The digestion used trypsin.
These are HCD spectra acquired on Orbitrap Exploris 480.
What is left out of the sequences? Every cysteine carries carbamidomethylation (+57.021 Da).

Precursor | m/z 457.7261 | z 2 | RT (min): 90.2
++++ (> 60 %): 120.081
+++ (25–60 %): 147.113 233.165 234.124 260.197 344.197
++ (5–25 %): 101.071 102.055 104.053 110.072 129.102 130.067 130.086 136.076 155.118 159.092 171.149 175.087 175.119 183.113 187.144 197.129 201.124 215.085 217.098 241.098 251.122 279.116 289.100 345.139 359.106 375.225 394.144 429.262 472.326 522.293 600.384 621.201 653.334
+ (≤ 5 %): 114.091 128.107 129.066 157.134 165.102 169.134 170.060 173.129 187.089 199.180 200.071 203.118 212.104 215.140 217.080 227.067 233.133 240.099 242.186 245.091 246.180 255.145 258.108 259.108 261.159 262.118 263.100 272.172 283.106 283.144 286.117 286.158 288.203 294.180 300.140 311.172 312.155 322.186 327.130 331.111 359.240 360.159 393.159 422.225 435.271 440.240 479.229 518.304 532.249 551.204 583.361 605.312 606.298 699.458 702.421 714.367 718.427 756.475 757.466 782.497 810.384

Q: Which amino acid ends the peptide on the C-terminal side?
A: That is lysine (K).

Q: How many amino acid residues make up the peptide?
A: The peptide has 7 residues.

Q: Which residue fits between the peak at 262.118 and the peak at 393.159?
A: Spacing 131.041 -> methionine (M), residue mass 131.040.

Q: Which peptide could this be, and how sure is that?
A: NFMFDIK (confidence 0.99)

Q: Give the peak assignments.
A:
104.053 → imm(M)
120.081 → imm(F)
129.102 → y(1)-H2O
130.086 → y(1)-NH3
147.113 → y(1)
234.124 → a(2)
242.186 → y(2)-H2O
245.091 → b(2)-NH3
260.197 → y(2)
262.118 → b(2)
375.225 → y(3)
393.159 → b(3)
394.144 → int. MFD
522.293 → y(4)
653.334 → y(5)

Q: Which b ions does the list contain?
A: b2 and b3.

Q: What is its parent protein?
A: Hemolin (A0A8R2M820), residues 6236 to 6242; number of other genes with the same peptide: 1.

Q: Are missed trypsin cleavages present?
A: No, none.

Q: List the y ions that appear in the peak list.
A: y1, y2, y3, y4 and y5.